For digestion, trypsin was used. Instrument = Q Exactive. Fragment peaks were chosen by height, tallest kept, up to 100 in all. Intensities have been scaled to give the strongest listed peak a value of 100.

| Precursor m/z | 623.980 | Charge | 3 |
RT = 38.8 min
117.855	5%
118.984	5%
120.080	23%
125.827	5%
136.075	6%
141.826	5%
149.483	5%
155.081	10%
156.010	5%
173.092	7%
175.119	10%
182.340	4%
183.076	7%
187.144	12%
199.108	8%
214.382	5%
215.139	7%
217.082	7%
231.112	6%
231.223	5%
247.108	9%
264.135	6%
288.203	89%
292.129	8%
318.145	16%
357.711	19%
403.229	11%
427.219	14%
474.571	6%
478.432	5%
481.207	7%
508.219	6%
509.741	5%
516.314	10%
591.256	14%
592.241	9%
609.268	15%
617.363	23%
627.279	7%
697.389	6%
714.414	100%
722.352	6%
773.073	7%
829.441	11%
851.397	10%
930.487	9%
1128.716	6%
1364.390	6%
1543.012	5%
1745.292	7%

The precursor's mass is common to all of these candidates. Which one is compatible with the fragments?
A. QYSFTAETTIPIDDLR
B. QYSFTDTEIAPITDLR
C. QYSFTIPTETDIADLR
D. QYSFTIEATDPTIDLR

Choice D (QYSFTIEATDPTIDLR). How many b and y ions does each candidate match? 5 for A, 8 for B, 5 for C and 11 for D.

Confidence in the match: 0.99
Fragment matches: y(6) = 714.414 | y(2) = 288.203 | imm F = 120.080 | y(5) = 617.363 | y(6)^2+ = 357.711 | b(5)-H2O = 609.268 | internal DPTI = 427.219 | internal TI-CO = 187.144 | y(3) = 403.229 | y(7) = 829.441 | y(4) = 516.314 | b(7)-H2O = 851.397 | y(1) = 175.119 | internal AT-H2O = 155.081 | y(8) = 930.487 | internal PT = 199.108 | b(2) = 292.129 | internal TI = 215.139 | internal AT = 173.092 | b(5) = 627.279 | internal TD = 217.082 | a(2) = 264.135 | b(6)-H2O = 722.352 | imm Y = 136.075 | b(4)-H2O = 508.219 | y(6)-NH3 = 697.389